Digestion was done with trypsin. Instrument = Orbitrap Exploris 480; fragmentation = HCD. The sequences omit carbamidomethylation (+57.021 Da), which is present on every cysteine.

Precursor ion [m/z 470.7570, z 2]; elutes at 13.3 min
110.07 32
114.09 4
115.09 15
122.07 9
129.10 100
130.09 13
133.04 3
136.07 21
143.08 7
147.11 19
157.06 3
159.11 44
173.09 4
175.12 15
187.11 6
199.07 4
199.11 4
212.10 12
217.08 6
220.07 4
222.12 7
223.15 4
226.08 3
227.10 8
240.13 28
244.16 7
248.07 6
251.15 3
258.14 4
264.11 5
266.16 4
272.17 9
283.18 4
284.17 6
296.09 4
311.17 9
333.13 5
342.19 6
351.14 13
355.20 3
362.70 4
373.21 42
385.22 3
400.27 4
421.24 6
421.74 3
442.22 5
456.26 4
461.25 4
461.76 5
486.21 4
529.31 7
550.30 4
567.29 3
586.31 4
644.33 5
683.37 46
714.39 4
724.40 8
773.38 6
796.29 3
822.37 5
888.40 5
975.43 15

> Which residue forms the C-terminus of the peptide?
Lysine [K].

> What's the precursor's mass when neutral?
Computed: 939.499 Da. Method: (m/z − 1.00728) × 2.

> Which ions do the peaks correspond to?
y1 = 147.11, y3 = 373.21, y5 = 586.31, y6 = 683.37, y6++ = 342.19, b2 = 258.14, b3 = 355.20, y1-H2O = 129.10, y1-NH3 = 130.09, b2-H2O = 240.13, b5-H2O = 550.30, p-H2O++ = 461.76, internal-PNV = 311.17

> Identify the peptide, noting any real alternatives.
EKPNVPEK [good, 90%]

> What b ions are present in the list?
b2 and b3.

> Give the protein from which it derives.
HMG box transcription factor BBX (BBX, Q8WY36), residues 757 to 764.

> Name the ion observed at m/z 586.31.
mz=586.31; ion=y5; description=the last 5 residues (NVPEK), charge 1+